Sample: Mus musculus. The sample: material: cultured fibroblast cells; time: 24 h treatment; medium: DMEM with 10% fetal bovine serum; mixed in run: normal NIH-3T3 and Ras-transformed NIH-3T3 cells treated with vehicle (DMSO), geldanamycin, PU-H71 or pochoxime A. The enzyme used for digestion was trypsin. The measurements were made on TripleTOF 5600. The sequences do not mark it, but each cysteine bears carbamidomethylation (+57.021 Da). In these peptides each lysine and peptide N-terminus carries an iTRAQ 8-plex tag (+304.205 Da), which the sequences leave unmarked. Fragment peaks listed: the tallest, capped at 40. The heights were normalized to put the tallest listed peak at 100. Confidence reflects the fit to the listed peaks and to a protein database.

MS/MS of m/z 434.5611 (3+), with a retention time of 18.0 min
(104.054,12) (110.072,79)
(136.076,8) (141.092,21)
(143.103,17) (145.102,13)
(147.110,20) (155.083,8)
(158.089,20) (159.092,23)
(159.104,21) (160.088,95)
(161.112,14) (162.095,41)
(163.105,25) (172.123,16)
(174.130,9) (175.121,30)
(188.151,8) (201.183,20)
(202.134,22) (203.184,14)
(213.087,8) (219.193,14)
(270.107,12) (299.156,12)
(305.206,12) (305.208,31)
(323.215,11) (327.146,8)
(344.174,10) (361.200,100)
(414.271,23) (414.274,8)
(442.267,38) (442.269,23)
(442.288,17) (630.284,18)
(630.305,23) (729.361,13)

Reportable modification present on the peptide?
No, none.

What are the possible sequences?
1. HMVGPDWR, probability 0.99

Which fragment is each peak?
imm(M) 104.05
imm(H) 110.07
y1-NH3 158.09
imm(W) 159.09
y1 175.12
y2-NH3 344.17
y2 361.20
a1 414.27
b1 442.27
y5 630.31
y6 729.36

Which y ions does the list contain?
y1, y2, y5 and y6.